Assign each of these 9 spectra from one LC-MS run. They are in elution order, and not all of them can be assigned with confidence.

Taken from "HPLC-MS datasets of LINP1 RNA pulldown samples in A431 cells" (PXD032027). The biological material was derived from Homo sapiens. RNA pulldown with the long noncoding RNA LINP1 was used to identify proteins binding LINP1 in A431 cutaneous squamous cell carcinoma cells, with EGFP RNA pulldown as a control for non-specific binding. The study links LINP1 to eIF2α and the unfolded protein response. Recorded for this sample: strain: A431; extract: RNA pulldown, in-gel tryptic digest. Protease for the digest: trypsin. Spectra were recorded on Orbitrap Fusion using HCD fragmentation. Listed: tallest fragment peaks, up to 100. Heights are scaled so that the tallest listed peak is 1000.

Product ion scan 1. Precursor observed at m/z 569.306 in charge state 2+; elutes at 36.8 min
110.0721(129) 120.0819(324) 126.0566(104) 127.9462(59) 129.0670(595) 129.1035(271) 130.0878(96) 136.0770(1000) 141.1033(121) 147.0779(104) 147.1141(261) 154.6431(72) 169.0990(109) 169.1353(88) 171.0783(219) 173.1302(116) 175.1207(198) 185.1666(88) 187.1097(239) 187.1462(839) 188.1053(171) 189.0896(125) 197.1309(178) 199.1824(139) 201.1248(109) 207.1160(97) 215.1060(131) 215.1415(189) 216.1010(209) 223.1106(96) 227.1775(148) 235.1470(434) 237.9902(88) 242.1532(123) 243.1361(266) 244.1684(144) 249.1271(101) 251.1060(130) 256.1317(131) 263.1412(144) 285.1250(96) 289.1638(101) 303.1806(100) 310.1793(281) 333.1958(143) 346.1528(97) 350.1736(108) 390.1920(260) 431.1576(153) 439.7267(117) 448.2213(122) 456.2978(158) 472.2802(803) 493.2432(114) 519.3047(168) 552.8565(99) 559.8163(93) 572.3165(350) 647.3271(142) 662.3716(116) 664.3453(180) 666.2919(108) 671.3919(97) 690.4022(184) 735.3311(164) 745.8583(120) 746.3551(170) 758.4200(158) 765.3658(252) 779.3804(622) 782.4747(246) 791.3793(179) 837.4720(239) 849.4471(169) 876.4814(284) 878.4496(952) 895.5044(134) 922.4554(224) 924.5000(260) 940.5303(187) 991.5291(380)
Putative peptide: not identified
Observed mass: 1136.597 Da

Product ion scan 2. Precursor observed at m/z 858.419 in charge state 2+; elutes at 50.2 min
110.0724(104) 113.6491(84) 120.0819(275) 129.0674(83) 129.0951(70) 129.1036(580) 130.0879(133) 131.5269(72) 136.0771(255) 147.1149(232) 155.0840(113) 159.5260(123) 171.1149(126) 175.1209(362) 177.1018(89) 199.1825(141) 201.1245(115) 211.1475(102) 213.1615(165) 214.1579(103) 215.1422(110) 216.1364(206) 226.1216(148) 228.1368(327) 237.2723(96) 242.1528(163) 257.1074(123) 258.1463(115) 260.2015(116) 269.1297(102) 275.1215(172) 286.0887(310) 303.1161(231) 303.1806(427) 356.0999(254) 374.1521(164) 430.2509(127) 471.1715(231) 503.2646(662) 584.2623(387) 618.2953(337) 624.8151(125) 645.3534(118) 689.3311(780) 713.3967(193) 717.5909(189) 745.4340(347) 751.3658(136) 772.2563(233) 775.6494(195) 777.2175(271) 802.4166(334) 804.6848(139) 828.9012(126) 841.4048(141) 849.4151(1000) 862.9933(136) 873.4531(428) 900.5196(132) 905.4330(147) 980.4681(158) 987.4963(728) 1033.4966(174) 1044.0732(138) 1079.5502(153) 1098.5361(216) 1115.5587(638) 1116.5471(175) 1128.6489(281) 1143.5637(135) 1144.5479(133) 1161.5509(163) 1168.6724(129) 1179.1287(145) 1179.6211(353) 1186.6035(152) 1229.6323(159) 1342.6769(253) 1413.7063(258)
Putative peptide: QC[+71.0371]ANLQNAIADAEQR
Match confidence: probable, 90%
Protein's organism: Homo sapiens | Observed mass: 1714.823 Da
What each peak is:
mz,ion
175.12,y1
214.16,int LQ-CO
228.14,int NL
242.15,int LQ
275.12,a2
286.09,b2-NH3
303.12,b2
303.18,y2
374.15,b3
471.17,b4-NH3
503.26,y4
584.26,b5-NH3
618.30,y5
689.33,y6
802.42,y7
849.42,precursor-H2O(2+)
873.45,y8
987.50,y9
1098.54,b10
1115.56,y10
1342.68,y12
1413.71,y13

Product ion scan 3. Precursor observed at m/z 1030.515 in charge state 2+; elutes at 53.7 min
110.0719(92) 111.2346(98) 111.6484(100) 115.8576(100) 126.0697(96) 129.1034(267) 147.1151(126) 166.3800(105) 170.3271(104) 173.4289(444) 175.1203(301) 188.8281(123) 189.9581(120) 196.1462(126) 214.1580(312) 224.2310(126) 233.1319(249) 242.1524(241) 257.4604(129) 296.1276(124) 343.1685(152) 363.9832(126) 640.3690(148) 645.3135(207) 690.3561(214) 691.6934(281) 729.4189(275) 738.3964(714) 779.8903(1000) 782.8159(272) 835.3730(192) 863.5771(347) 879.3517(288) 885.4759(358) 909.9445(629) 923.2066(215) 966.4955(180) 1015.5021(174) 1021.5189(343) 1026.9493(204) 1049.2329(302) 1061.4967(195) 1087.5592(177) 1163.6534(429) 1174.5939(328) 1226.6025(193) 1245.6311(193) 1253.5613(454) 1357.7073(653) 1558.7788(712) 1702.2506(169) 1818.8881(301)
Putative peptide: QLPYPSEASTTFPESHLR
Match confidence: probable, 90%
Formula: C92H138N24O30 | Protein's organism: Homo sapiens | Observed mass: 2059.015 Da
What each peak is:
mz,ion
110.07,immonium H
175.12,y1
214.16,a2
242.15,b2
738.40,y6
779.89,y14(2+)
885.48,y7
909.94,y16(2+)
966.50,y17(2+)
1021.52,precursor-H2O(2+)
1087.56,y9
1174.59,y10
1245.63,y11
1558.78,y14
1818.89,y16

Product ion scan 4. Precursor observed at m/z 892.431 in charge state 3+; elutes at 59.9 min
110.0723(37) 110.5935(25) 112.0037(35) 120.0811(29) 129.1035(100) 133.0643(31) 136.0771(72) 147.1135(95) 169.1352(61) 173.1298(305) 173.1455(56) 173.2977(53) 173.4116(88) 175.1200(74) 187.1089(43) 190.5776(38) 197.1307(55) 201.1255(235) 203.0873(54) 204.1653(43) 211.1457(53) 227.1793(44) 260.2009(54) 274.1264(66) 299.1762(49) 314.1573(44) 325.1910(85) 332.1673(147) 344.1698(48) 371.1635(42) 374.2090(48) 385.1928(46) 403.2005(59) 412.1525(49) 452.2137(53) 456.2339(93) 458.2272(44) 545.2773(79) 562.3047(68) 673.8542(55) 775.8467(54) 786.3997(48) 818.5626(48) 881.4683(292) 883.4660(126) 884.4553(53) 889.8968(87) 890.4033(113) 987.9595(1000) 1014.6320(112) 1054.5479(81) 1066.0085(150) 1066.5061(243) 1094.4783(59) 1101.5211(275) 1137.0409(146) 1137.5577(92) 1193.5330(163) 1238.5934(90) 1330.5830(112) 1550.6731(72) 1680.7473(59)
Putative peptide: SIMAAAGVPVVEGYHGEDQSDQC[+71.0371]LK
Match confidence: probable, 90%
Protein's organism: Homo sapiens | Observed mass: 2674.271 Da
What each peak is:
mz,ion
110.07,immonium H
129.10,y1-H2O
136.08,immonium Y
147.11,y1
169.14,int VP-CO
173.13,a2
197.13,int VP
201.13,b2
203.09,int MA
260.20,y2
274.13,int MAA
299.18,int AAGV
314.16,b3-H2O
325.19,int AGVP
332.17,b3
385.19,b4-H2O
403.20,b4
456.23,b5-H2O
545.28,b6
562.30,y4
775.85,y13(2+)
889.90,y15(2+)
890.40,y15(2+)+i
987.96,y17(2+)
1066.01,y19(2+)
1066.51,y19(2+)+i
1101.52,y20(2+)
1137.04,y21(2+)
1193.53,y10
1330.58,y11
1550.67,y13

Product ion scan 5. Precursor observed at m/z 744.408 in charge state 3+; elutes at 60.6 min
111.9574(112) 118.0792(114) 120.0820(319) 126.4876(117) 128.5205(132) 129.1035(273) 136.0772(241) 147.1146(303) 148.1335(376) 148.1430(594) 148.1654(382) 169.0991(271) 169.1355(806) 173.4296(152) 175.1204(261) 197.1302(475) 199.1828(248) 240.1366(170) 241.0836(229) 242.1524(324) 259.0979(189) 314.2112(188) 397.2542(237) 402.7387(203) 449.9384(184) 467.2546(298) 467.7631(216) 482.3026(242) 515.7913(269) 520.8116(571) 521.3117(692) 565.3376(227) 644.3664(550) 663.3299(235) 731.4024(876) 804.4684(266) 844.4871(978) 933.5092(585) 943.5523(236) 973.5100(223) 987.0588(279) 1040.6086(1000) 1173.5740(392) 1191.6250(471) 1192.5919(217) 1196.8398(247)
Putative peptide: EEPPKELPAAEPVLSPLEGTK
Match confidence: probable, 90%
Formula: C100H163N23O34 | Protein's organism: Homo sapiens | Observed mass: 2230.202 Da
What each peak is:
mz,ion
129.10,y1-H2O
147.11,y1
240.14,int PAA
241.08,b2-H2O
259.10,b2
520.81,y10(2+)
521.31,y10(2+)+i
565.34,int PPKEL
644.37,y6
731.40,y7
844.49,y8
943.55,y9
973.51,b9-H2O
987.06,y19(2+)
1040.61,y10
1173.57,b11-H2O

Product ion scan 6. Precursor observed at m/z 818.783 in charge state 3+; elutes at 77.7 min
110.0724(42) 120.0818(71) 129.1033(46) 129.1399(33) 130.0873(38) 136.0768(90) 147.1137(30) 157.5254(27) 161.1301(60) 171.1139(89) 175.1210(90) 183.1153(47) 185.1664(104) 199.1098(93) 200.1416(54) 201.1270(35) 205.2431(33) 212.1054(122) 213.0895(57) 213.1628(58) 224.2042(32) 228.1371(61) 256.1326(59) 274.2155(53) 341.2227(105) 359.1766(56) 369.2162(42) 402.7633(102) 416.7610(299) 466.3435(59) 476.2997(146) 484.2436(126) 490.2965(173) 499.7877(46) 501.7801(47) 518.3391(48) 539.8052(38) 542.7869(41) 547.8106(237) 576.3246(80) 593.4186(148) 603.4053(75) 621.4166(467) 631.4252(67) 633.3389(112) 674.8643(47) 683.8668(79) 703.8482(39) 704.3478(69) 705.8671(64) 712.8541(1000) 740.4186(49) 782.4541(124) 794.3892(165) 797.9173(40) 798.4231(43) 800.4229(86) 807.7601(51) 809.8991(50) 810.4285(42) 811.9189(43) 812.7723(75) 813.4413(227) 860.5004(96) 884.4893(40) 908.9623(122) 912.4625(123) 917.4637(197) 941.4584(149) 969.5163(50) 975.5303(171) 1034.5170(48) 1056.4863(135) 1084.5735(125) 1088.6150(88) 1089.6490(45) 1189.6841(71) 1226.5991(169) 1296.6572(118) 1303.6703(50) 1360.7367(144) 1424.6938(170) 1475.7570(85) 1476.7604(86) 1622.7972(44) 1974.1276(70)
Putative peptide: unidentified
Observed mass: 2453.327 Da

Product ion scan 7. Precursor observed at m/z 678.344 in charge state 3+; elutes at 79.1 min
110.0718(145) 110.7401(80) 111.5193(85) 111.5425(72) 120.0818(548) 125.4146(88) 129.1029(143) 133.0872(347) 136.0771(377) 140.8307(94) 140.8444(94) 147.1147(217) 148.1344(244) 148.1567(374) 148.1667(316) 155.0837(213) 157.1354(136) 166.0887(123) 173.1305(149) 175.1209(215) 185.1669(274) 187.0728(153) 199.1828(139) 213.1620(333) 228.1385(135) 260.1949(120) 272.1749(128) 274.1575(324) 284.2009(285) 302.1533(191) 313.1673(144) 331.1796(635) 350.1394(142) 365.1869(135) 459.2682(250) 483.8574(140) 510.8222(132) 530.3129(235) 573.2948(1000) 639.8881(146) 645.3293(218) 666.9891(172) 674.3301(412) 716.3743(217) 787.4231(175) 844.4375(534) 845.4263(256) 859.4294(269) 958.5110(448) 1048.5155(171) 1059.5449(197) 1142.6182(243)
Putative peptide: no confident match
Observed mass: 2032.010 Da

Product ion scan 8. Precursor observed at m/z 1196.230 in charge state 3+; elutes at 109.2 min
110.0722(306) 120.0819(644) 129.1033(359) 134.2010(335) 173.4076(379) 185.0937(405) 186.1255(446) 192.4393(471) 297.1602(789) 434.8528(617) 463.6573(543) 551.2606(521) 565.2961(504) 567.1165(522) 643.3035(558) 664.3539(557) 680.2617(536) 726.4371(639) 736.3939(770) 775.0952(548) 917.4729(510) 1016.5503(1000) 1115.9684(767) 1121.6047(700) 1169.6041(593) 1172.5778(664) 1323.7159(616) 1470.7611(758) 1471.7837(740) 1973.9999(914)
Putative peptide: unknown
Observed mass: 3585.668 Da

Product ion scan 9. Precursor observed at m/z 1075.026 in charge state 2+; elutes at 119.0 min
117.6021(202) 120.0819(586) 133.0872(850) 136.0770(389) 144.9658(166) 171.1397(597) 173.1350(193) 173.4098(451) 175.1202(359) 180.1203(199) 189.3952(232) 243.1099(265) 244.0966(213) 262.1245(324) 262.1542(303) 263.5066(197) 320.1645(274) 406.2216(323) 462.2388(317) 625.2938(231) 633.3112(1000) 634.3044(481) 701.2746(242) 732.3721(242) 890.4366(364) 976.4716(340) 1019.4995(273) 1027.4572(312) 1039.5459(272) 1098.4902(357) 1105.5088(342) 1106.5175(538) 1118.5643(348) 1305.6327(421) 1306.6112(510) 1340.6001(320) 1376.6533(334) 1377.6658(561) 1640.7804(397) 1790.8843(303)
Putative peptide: no peptide assigned
Observed mass: 2148.037 Da